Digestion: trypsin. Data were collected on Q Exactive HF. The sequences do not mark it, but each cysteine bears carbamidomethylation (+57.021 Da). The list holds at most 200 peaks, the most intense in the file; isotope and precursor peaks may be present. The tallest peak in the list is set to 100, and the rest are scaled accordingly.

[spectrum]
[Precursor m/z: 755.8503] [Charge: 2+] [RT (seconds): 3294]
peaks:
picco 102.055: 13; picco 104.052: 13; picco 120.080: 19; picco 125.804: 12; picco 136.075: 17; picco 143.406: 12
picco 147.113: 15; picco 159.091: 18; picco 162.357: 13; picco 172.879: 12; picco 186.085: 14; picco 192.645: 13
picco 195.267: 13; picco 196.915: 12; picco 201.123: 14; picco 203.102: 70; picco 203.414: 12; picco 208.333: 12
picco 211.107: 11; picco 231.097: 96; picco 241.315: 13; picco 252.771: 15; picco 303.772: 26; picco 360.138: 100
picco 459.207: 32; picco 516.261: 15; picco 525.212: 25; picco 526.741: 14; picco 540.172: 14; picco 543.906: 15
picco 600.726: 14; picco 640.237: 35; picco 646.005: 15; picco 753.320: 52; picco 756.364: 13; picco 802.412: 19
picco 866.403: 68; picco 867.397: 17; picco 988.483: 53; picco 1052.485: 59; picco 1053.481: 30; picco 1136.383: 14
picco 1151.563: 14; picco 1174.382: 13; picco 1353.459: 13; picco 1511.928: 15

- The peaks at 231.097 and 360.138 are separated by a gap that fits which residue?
  Here the gap is 129.041, a match for glutamate (E) with its residue mass of 129.043.

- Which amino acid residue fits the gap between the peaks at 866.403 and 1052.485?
  The residue matching the gap of 186.082 is tryptophan (W), residue mass 186.079.

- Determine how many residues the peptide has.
  Number of residues: 12.

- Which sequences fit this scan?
  TEEVWLLDM[+15.9949]ACK
How sure: 0.99

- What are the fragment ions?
  360.138 b3, 231.097 b2, 203.102 a2, 866.403 y7, 1052.485 y8, 988.483 y8-CH4SO, 753.320 y6, 640.237 y5, 459.207 b4, 1053.481 y8 13C, 525.212 y4, 802.412 y7-CH4SO, 159.091 imm(W), 147.113 y1, 1151.563 y9, 526.741 y8++, 104.052 imm(M), 102.055 imm(E)